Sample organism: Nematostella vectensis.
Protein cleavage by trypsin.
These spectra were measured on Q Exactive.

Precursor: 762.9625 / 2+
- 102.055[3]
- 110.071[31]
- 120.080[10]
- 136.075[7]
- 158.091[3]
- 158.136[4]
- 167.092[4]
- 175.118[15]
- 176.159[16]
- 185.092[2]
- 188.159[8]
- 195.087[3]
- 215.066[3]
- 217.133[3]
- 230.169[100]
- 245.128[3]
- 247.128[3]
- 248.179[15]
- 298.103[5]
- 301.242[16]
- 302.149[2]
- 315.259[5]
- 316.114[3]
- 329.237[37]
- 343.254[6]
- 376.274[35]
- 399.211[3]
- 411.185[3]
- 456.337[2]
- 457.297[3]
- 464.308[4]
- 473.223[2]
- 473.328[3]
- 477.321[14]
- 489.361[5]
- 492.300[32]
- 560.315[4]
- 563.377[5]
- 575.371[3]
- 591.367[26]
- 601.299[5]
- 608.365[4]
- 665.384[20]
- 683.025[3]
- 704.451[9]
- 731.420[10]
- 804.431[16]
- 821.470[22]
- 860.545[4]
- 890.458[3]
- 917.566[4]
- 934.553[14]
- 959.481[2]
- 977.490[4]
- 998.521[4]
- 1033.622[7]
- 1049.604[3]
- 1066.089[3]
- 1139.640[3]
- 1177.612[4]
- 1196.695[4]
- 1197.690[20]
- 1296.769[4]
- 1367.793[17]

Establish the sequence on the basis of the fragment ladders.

The precursor ion at m/z 762.9625 carries charge 2+, so its neutral mass is 1523.910 Da.

Stepping through the y ions from the C-terminus, beginning from water plus a proton (19.018):
y1 376.274: +357.256 = K(+229.16)
y2 477.321: +101.047 = T
y3 608.365: +131.044 = M
y4 665.384: +57.019 = G
y? 821.470: +156.086 = a gap, perhaps R, or G + V
y? 934.553: +113.083 = L/I
y? 1033.622: +99.069 = V
y? 1196.695: +163.073 = Y
Beyond the last y ion, up to the whole peptide (MH+): 328.22 = V with the terminal +229.16

From a start of one proton (1.007), the b ions read from the N-terminal end:
b1 329.237: +328.230 = V with the terminal +229.16
b2 492.300: +163.063 = Y
b3 591.367: +99.067 = V
b4 704.451: +113.084 = L/I
b? 860.545: +156.094 = a gap, perhaps R, or G + V
b? 917.566: +57.021 = G
End of the b ladder to MH+ - H2O: 589.34 = a gap that this step does not resolve

What the steps support is (tmt)-VYVL<156.094>GMTK(tmt); they leave the rest open. Read L as L or I.

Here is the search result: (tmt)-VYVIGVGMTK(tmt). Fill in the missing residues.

The gap of 156.094 is GV, calculated 156.090.
Peptide mass: 1523.915 Da (calculated).

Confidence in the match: high, 99%
Interpreted peaks: 230.169 whole tag | 329.237 b1 | 376.274 y1 | 492.300 b2 | 591.367 b3 | 821.470 y6 | 665.384 y4 | 301.242 a1 | 934.553 y7 | 477.321 y2 | 704.451 b4 | 136.075 imm. Y | 1033.622 y8 | 563.377 a3 | 1196.695 y9 | 464.308 a2 | 608.365 y3 | 917.566 b7 | 860.545 b6